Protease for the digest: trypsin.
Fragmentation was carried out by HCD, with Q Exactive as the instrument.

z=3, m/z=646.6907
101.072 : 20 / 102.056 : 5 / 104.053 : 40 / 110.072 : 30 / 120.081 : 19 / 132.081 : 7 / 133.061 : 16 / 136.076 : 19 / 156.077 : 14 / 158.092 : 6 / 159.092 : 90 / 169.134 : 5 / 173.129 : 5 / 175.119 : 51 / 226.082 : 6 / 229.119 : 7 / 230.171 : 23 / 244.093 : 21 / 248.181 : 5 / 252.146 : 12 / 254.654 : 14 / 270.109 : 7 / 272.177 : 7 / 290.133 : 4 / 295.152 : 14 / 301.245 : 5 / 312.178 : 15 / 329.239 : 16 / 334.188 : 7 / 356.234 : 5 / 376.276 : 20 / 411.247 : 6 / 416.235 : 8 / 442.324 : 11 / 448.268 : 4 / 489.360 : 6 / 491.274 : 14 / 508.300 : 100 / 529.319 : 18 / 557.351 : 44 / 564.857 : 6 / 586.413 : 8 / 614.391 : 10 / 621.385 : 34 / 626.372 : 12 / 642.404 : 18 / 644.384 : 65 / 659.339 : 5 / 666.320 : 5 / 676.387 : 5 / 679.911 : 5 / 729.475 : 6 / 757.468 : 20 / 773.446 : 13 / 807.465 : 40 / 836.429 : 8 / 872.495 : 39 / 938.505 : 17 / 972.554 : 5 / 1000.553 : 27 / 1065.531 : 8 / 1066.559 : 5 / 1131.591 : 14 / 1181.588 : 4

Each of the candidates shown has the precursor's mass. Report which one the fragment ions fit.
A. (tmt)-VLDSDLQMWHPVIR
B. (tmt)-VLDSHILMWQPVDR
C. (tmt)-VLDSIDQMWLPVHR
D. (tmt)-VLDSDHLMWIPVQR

Answer: C ((tmt)-VLDSIDQMWLPVHR).

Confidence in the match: 99%
Assigned peaks: 101.072 [Imm-Q], 104.053 [Imm-M], 110.072 [Imm-H], 158.092 [y1-NH3+], 159.092 [Imm-W], 175.119 [y1+], 229.119 [int(LD)], 230.171 [tag ion], 244.093 [int(DQ)], 254.654 [y4++], 295.152 [y2-NH3+], 301.245 [a1+], 312.178 [y2+], 329.239 [b1+], 334.188 [int(PVH)], 411.247 [y3+], 442.324 [b2+], 491.274 [y4-NH3+], 508.300 [y4+], 557.351 [b3+], 621.385 [y5+], 626.372 [b4-H2O+], 644.384 [b4+], 729.475 [a5+], 757.468 [b5+], 807.465 [y6+], 872.495 [b6+], 938.505 [y7+], 972.554 [a7+], 1000.553 [b7+], 1066.559 [y8+], 1131.591 [b8+], 1181.588 [y9+]